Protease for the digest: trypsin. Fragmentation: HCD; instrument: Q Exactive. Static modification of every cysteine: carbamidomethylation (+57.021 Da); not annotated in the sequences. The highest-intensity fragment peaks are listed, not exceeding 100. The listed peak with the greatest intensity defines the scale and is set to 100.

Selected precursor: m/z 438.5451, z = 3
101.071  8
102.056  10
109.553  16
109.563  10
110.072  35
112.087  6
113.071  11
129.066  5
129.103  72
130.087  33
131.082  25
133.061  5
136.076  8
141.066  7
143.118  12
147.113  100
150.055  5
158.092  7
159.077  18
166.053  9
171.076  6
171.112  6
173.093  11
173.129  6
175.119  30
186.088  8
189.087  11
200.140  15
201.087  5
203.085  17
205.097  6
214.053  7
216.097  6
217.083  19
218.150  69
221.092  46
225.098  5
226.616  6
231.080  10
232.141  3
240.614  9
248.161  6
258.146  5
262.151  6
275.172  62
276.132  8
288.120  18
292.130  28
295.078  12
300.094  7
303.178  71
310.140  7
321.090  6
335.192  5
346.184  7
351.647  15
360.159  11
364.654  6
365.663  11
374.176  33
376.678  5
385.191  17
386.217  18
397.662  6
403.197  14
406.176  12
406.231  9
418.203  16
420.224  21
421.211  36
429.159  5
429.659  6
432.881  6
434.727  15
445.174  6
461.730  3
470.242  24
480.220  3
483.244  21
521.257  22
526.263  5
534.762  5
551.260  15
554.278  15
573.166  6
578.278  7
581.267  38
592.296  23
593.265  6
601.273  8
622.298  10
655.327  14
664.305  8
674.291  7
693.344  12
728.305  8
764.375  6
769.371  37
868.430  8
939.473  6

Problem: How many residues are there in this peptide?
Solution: 13 residues in total.

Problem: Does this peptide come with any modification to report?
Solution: No modifications to list.

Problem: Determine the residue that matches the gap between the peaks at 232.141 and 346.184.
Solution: The gap amounts to 114.043; the matching residue is asparagine (N) at residue mass 114.043.

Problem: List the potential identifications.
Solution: ASSEAVNTAHNGR
Match probability: 99%

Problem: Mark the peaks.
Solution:
m/z 102.056: imm. E
m/z 110.072: imm. H
m/z 112.087: imm. R-NH3
m/z 131.082: a2
m/z 141.066: b2-H2O
m/z 158.092: y1-NH3
m/z 159.077: b2
m/z 175.119: y1
m/z 232.141: y2
m/z 288.120: internal-SEA
m/z 346.184: y3
m/z 376.678: y7-NH3²⁺
m/z 385.191: y7²⁺
m/z 434.727: y8²⁺
m/z 461.730: y9-NH3²⁺
m/z 470.242: y9²⁺
m/z 483.244: y4
m/z 534.762: y10²⁺
m/z 554.278: y5
m/z 578.278: y11²⁺
m/z 655.327: y6
m/z 769.371: y7
m/z 868.430: y8
m/z 939.473: y9

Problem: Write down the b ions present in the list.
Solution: b2.